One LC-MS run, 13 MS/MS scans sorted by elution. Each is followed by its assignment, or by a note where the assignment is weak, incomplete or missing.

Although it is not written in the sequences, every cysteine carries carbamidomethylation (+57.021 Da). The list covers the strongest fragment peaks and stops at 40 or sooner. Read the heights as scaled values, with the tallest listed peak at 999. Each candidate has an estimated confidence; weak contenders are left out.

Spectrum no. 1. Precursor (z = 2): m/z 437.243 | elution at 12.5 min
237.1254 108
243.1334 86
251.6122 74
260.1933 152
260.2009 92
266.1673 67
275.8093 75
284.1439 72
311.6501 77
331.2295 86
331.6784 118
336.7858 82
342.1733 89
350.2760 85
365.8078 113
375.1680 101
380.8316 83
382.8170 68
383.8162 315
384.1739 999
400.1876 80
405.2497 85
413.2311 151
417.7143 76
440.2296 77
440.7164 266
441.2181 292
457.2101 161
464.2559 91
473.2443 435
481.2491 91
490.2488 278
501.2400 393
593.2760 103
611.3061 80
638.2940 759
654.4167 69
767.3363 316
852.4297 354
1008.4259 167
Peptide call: ELWNALK
Reliability: 0.85
Competing matches: -
PTMs: none
Measured neutral mass: 872.471 Da
Order not fixed by the main ion series: E1-L2, W3-N4, L6-K7
Fragment annotation: b2 (243.1334), y2 (260.1933), y3 (331.2295)

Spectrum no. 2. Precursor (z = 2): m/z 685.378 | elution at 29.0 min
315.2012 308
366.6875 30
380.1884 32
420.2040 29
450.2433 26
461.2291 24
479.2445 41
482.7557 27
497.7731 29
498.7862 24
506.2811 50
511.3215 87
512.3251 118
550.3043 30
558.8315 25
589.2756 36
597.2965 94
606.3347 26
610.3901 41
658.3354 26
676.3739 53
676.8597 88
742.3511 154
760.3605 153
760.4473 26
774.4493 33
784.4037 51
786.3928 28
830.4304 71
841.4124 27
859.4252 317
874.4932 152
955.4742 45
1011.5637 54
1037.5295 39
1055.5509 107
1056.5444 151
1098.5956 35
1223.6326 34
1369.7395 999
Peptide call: GTISHTYVPVPAK
Reliability: 0.99
Competing matches: -
PTMs: none
Measured neutral mass: 1368.741 Da
Order not fixed by the main ion series: G1-T2, P9-V10, P11-A12
Fragment annotation: y3 (315.2012), y9-NH3²⁺ (497.7731), y9²⁺ (506.2811), y5 (511.3215), b6 (597.2965), y11²⁺ (606.3347), y6 (610.3901), prec-H2O²⁺ (676.3739), prec-NH3²⁺ (676.8597), b7-H2O (742.3511), b7 (760.3605), b8-H2O (841.4124), b8 (859.4252), y8 (874.4932), y9 (1011.5637), b10-H2O (1037.5295), b10 (1055.5509), y10 (1098.5956), b12 (1223.6326), prec (1369.7395)

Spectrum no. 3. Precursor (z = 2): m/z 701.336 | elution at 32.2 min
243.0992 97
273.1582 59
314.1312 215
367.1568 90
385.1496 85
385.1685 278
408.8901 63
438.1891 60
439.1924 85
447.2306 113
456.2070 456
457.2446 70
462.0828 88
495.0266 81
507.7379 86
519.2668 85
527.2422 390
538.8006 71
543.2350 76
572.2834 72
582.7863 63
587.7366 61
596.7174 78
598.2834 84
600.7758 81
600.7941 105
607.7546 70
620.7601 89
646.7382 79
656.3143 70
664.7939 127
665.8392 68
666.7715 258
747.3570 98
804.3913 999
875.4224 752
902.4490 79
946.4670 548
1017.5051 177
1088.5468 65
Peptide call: (+42.01)-AEAAAAAGGTAAGAGSR
Reliability: 0.90
Competing matches: -
PTMs: acetylation on the N-terminus
Measured neutral mass: 1400.657 Da
Order not fixed by the main ion series: A1-E2, G8-A12, G13-R17
Fragment annotation: b2 (243.0992), b3 (314.1312), b4-H2O (367.1568), b4 (385.1685), y5 (447.2306), b5 (456.2070), b6 (527.2422), y7-NH3 (572.2834), b7 (598.2834), y10 (804.3913), y11 (875.4224), y12 (946.4670), y13 (1017.5051), y14 (1088.5468)

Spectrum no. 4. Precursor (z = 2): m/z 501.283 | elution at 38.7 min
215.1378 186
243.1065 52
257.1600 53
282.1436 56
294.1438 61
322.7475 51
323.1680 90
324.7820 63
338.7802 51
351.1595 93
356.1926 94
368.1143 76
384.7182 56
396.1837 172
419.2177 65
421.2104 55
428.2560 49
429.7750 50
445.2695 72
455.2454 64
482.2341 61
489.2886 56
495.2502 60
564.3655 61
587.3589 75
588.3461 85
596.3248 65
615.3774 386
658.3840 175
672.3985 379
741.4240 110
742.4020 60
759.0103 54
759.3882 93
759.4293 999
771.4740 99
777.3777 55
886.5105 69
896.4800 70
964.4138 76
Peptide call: ELSGLGNALK
Reliability: 0.75
Competing matches: -
Measured neutral mass: 1000.551 Da
Fragment annotation: a2 (215.1378), int. GNA (243.1065), int. LGNA (356.1926), y4-NH3 (428.2560), y4 (445.2695), y6 (615.3774), y7 (672.3985), y8-H2O (741.4240), y8-NH3 (742.4020), y8 (759.4293)

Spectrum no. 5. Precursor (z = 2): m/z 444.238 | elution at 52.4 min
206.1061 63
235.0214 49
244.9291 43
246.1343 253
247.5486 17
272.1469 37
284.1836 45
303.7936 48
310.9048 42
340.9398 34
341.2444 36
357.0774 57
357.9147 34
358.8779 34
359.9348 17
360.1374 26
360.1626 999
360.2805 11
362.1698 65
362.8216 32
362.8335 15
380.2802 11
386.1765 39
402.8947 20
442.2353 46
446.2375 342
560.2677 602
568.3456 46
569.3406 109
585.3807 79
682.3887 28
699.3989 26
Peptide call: no reliable match
Measured neutral mass: 886.461 Da

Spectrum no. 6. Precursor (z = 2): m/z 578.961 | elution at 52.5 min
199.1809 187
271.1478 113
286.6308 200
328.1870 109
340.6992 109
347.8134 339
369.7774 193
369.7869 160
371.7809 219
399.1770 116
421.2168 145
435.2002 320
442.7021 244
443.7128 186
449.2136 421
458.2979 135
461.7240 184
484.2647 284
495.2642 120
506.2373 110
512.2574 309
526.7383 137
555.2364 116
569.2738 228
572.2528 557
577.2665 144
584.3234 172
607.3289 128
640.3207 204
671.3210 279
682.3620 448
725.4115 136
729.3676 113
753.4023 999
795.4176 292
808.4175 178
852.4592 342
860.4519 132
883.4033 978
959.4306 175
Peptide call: unknown
Measured neutral mass: 1155.907 Da

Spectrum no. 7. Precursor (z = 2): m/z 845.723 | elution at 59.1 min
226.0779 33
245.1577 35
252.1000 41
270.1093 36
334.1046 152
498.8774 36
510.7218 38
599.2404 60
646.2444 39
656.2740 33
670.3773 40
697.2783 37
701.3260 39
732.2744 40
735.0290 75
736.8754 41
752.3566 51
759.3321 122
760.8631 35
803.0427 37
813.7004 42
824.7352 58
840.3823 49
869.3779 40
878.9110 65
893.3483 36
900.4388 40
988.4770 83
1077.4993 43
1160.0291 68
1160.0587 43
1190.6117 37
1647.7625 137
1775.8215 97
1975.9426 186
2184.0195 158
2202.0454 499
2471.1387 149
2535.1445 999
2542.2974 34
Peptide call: unknown
Measured neutral mass: 1689.431 Da

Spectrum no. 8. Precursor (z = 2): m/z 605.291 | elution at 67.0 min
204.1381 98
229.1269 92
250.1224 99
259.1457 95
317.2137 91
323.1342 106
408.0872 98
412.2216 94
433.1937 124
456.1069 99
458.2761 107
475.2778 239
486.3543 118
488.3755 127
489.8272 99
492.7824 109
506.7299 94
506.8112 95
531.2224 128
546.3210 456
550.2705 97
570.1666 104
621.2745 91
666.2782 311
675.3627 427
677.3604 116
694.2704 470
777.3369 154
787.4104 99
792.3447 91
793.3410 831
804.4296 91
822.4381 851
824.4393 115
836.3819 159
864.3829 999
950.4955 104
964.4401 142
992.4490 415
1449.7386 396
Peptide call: none found
Measured neutral mass: 1208.567 Da

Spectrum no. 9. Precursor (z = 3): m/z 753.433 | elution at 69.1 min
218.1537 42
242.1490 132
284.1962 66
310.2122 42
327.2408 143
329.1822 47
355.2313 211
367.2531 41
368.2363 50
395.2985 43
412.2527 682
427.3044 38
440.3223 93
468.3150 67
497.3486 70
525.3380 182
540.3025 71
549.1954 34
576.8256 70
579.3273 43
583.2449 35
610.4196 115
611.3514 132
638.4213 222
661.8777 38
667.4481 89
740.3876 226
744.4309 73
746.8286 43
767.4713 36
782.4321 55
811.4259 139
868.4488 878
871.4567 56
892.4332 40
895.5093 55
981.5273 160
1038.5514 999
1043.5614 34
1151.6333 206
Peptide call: none found
Measured neutral mass: 2257.277 Da

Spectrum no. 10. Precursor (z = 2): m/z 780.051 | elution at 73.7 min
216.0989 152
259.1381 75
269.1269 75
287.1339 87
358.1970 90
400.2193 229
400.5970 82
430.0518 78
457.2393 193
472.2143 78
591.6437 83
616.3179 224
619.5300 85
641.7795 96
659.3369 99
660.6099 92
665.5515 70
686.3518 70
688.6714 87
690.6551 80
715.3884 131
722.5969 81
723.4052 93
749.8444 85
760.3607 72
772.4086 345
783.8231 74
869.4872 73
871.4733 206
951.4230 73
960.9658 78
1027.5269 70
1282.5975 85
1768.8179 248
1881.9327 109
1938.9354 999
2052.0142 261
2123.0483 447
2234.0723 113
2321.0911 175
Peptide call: unidentified
Measured neutral mass: 1558.087 Da

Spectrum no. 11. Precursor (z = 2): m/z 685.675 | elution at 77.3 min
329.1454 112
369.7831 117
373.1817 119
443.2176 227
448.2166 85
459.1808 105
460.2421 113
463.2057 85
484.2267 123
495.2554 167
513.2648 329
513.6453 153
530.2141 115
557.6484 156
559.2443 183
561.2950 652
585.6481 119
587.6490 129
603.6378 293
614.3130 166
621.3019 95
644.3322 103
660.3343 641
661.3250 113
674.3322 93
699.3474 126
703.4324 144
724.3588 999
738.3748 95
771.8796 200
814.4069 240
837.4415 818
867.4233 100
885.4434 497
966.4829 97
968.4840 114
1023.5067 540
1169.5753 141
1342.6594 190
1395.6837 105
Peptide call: none found
Measured neutral mass: 1369.335 Da
Some peaks fit a peptide that may have been co-isolated: ALQEAFPGAFGELYTQNAK, 3+, precursor 685.67. Ions: b5 (513.2648), y5 (561.2950), b6 (660.3343), y6 (724.3588), b8 (814.4069), y7 (837.4415), b9 (885.4434), y8 (966.4829), y9 (1023.5067), y13 (1395.6837)

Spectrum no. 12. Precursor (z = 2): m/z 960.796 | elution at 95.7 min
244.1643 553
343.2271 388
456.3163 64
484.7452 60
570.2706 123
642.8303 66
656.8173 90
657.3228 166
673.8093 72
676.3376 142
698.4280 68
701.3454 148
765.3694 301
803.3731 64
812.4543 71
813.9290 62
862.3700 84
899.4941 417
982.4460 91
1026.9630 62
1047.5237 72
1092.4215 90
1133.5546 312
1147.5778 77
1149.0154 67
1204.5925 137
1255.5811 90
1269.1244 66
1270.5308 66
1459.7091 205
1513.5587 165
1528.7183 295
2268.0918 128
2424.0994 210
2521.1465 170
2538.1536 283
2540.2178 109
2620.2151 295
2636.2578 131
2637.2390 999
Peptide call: unidentified
Measured neutral mass: 1919.577 Da

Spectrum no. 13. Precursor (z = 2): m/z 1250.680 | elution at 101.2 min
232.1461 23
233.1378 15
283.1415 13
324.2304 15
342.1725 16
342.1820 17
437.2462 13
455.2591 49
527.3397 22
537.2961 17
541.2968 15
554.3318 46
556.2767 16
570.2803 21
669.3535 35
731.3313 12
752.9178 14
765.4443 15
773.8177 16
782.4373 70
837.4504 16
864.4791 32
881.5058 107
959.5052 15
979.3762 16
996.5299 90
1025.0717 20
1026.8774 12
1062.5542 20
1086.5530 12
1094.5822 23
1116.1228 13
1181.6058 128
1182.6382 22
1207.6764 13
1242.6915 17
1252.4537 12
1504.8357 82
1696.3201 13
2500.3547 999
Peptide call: NGVAIVDIVDPLISLSGEYSIIGR
Reliability: 0.90
Competing matches: -
PTMs: none
Measured neutral mass: 2499.345 Da
Order not fixed by the main ion series: N1-A4, P11-I13, L15-G17, E18-R24
Fragment annotation: b4 (342.1725), b5-H2O (437.2462), b5 (455.2591), b6-NH3 (537.2961), b6 (554.3318), b7 (669.3535), y14²⁺ (752.9178), b8 (782.4373), y7 (837.4504), b9-NH3 (864.4791), b9 (881.5058), b10 (996.5299), y10 (1094.5822), y11 (1181.6058), y14 (1504.8357), prec (2500.3547)

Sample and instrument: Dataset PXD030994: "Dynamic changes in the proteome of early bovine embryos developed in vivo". Organism: Bos taurus. The study follows proteome changes across preimplantation development of bovine embryos produced in vivo in superovulated, inseminated donor cows. Pools of embryos at successive stages (8-12 cell, morula, compact morula, blastocyst in these runs) were compared by label-free spectral counting, with pairwise comparisons between consecutive stages. Digestion was done with trypsin. The data come from timsTOF Pro.